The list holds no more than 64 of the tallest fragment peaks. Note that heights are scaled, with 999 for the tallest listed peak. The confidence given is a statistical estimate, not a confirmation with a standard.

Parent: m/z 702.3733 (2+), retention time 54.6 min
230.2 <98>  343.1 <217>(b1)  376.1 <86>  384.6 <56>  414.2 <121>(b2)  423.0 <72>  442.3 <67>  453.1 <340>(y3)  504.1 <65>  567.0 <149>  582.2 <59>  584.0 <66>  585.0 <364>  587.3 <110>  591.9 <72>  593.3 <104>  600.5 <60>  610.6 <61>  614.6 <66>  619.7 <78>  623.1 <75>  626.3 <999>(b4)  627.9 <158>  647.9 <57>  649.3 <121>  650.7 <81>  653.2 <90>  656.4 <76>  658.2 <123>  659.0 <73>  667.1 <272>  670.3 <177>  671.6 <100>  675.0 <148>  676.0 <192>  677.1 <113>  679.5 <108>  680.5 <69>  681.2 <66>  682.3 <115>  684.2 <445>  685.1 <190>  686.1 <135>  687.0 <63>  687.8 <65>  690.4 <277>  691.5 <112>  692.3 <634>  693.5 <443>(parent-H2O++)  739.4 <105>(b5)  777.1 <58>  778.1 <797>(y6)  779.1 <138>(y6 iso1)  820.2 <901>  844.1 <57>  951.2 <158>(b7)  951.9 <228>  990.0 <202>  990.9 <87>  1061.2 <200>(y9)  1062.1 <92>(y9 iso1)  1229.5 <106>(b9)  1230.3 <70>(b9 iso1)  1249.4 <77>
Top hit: [TMT6plex]-IAPDLPDYDR
Chance of being right: 98%
Modifications: a TMT 6/10/11-plex tag on the N-terminus
Molecular formula: C60[13C]4H99N14[15N]O20
Calculated monoisotopic mass: 1402.7295 Da
Precursor mass error: +1.8 ppm
Bonds covered: 6 of 9
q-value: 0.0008
Protein: DISP complex protein LRCH3 (LRCH3, Q96II8)
Species: Homo sapiens

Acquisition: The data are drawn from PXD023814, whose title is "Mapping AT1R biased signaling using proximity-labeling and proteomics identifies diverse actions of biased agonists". Organism(s): Homo sapiens. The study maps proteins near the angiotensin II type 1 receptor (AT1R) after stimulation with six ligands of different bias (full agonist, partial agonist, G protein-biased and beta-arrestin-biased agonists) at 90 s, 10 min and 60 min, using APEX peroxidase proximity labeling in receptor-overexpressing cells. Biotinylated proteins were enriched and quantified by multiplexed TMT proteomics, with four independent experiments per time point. Conditions of this sample: material: cells (streptavidin-enriched proximity-labeled proteins); genotype: doxycycline-inducible AT1R-APEX overexpression; extract: biotin-streptavidin enrichment; method: TMT multiplexed labeling, Orbitrap. The protease here was trypsin. For these spectra the fragmentation method was CID. The fragment scans are low resolution (about ±0.5 m/z).